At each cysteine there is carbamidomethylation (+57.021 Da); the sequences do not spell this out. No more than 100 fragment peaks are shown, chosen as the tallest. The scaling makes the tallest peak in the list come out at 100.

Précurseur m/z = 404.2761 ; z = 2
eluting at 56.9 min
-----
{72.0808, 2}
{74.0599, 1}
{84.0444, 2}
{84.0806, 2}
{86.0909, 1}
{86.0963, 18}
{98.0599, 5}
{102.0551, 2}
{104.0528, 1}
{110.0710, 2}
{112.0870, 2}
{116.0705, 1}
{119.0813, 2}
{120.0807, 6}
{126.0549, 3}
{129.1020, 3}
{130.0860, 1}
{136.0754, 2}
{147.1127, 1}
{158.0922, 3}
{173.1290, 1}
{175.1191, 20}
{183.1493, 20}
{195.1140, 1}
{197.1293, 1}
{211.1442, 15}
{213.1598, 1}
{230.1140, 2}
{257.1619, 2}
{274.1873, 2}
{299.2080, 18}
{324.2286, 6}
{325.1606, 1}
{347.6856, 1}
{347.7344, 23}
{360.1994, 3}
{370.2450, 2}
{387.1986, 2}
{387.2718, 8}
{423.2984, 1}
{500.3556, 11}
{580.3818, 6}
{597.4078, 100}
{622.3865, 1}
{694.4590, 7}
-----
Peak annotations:
175.1191	y1
274.1873	y2
387.2718	y3
500.3556	y4
597.4078	y5
299.2080	y5^2
694.4590	y6
347.7344	y6^2
211.1442	b2
158.0922	y1-17
257.1619	y2-17
370.2450	y3-17
580.3818	y5-17
183.1493	a2
195.1140	int. PP
213.1598	int. IV
324.2286	int. PLI
423.2984	int. PLIV
72.0808	immonium V
86.0963	immonium L/I
112.0870	immonium R-17
Ranking: {"LPPLIVR": "99%"}
Mods: none; Formula: C39H70N10O8; Calculated monoisotopic mass: 806.5378 Da; Share of listed intensity explained: 85%; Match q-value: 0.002; Organism: Toxoplasma gondii; Neutral mass: 806.538 Da

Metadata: The sample is from Toxoplasma gondii ME49. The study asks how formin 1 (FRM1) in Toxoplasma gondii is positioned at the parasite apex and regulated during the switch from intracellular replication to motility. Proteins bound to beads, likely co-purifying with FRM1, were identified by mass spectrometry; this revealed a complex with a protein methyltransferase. Conditions of this sample: strain: ME49; extract: in-gel tryptic digest. Peptides were produced with trypsin as the protease. The instrument in this experiment was Orbitrap Eclipse.